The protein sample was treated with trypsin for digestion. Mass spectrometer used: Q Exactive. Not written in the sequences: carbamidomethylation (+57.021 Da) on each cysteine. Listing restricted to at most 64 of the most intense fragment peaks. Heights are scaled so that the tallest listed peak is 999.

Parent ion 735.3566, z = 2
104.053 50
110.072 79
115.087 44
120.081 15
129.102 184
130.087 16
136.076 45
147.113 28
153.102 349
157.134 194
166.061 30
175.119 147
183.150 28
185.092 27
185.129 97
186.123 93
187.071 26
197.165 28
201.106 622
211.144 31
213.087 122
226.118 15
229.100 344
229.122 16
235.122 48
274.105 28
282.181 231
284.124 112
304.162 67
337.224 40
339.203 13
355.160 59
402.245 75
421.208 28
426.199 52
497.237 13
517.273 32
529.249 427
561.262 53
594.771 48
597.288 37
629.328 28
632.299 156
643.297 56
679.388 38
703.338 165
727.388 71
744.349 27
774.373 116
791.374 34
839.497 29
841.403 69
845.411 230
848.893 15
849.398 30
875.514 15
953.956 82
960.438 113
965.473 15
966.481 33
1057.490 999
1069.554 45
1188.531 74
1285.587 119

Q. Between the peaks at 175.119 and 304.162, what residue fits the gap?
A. Gap: 129.043 | Match: glutamate (E) | Residue mass: 129.043

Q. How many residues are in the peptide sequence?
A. The peptide is 14 residues long.

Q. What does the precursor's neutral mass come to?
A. Using (m/z − 1.00728) × 2, the mass is 1468.699 Da.

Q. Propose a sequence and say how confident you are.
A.
* ALPMPDAAAAQEER | 0.99

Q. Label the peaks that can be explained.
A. 1057.490 [y10], 201.106 [internal PM-28], 529.249 [y10(2+)], 229.100 [internal PM], 282.181 [b3], 845.411 [y8], 157.134 [a2], 703.338 [y6], 632.299 [y5], 175.119 [y1], 213.087 [internal PD], 1285.587 [y12], 774.373 [y7], 960.438 [y9], 284.124 [internal PDA], 185.129 [b2], 1188.531 [y11], 304.162 [y2], 355.160 [internal PDAA], 643.297 [y12(2+)], 561.262 [y4], 426.199 [internal PDAAA], 104.053 [Imm-M], 594.771 [y11(2+)], 211.144 [internal LP], 183.150 [internal LP-28], 185.092 [internal PD-28], 187.071 [internal DA], 497.237 [internal PDAAAA]

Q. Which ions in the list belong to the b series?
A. b2 and b3.